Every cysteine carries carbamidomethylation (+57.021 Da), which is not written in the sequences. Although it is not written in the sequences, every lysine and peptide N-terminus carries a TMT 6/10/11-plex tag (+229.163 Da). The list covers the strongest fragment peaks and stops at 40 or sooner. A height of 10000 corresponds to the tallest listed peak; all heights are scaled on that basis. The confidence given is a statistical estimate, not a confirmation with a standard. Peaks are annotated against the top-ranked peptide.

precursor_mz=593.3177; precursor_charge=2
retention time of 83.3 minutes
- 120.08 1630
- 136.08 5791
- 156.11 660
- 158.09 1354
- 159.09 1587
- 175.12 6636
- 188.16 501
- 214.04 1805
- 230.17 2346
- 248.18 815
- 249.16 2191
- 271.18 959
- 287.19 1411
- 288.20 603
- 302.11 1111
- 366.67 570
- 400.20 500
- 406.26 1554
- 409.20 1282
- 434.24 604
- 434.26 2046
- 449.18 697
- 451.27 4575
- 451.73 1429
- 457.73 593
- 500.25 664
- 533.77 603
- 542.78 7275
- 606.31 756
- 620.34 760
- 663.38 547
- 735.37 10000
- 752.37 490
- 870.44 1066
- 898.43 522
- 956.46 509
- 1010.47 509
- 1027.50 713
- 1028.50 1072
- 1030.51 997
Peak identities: 120.08 = Imm-F | 136.08 = Imm-Y | 158.09 = y1-NH3 | 159.09 = Imm-W | 175.12 = y1 | 230.17 = intact tag | 271.18 = y2-NH3 | 287.19 = b1 | 288.20 = y2 | 302.11 = internal WD | 406.26 = a2 | 434.24 = y3-NH3 | 434.26 = b2 | 449.18 = internal FWD | 451.27 = y3 | 620.34 = b3 | 735.37 = b4 | 752.37 = y5 | 870.44 = a5 | 898.43 = b5
Candidates:
1) GFWDYIR (prob. 99%)
Monoisotopic mass: 1184.6181 Da; Matched intensity: 66%; Protein: RUN domain-containing protein 3A (Rundc3a, O08576); Location: 92-98; Neutral mass: 1184.621 Da

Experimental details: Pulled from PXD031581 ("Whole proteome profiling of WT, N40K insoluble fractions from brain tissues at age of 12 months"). The sample was taken from Mus musculus. The sample: run type: fraction series; material: hippocampus; time: 12 months of age; extract: RIPA-insoluble fraction (8 M urea, 2% SDS); tmt mix: wild type and N40K transgenic; fraction: 28. Protease: trypsin. Acquired on Q Exactive HF with HCD.